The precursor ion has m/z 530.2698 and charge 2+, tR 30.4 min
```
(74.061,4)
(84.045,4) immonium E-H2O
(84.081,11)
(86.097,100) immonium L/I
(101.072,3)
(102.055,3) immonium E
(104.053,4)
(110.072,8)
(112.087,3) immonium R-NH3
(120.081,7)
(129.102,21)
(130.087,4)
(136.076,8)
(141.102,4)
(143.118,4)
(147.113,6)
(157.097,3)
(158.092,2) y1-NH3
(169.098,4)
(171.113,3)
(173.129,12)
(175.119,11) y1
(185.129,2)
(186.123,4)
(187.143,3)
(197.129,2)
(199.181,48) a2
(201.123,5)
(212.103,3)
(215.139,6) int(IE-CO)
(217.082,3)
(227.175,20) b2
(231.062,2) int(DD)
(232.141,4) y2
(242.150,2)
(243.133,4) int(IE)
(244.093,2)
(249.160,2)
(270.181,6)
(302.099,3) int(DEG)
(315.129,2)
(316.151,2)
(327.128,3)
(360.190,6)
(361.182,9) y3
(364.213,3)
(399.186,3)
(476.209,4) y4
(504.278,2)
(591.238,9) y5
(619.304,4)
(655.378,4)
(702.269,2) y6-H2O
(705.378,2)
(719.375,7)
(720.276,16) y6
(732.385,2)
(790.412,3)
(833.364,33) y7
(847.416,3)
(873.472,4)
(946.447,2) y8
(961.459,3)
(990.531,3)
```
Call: LIIEDDEGR (99%)
Molecular formula: C44H74N12O18
Share of listed intensity explained: 59%
Organism: Myxococcus xanthus
Observed mass: 1058.525 Da
Residues the ladder does not order: none

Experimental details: Species sampled: Myxococcus xanthus DK 1622. Cleavage enzyme: trypsin. Data acquired on Q Exactive.